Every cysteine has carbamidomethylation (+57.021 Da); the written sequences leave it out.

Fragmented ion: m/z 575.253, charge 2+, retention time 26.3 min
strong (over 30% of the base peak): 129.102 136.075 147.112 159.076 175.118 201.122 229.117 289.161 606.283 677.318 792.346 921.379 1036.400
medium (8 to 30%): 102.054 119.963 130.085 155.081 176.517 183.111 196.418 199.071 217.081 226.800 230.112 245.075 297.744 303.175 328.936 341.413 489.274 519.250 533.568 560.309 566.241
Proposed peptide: IDEN[Deamidated]ASSEQR
Match confidence: 99%
PTMs: deamidation on N4
Molecular formula: C44H72N14O22
Calculated monoisotopic mass: 1148.4946 Da
Protein's organism: Homo sapiens
Neutral mass: 1148.491 Da
Order taken from the database: S7-E8
Fragment ions:
y7: 792.346
y5: 606.283
y9: 1036.400
y6: 677.318
b2: 229.117
y1: 175.118
y8: 921.379
a2: 201.122
internal AS: 159.076
y2: 303.175
y4: 519.250
imm. E: 102.054
internal SE: 217.081
internal DE: 245.075
p-H2O^2: 566.241
internal SE-H2O: 199.071

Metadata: Species: Homo sapiens. Sample conditions: material: colorectal tissue, microdissected cells (FFPE); clinical group: cancer. Peptides were generated by digestion with trypsin. Fragmentation | HCD.